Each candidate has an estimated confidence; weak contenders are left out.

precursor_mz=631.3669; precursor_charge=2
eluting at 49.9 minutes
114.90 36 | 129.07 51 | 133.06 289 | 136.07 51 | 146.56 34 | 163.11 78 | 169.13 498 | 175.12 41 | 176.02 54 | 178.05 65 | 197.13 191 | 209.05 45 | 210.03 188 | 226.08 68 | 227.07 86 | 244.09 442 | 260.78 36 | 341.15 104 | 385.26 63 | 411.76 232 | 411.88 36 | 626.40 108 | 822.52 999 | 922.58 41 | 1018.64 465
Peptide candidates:
1. DQPVPVLQPLR | 0.99
Share of listed intensity explained: 77%
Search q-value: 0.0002
Measured neutral mass: 1260.719 Da
Order not fixed by the main ion series: D1-Q2, P5-V6, L7-Q8, P9-L10
Fragment matches: 822.52 y7, 169.13 int PV-28, 1018.64 y9, 244.09 b2, 411.76 y7(2+), 197.13 int PV, 626.40 y5, 341.15 b3, 227.07 b2-17, 226.08 b2-18, 385.26 y3, 175.12 y1

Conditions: Proteins were digested with trypsin. Instrument: Q Exactive; fragmentation: HCD.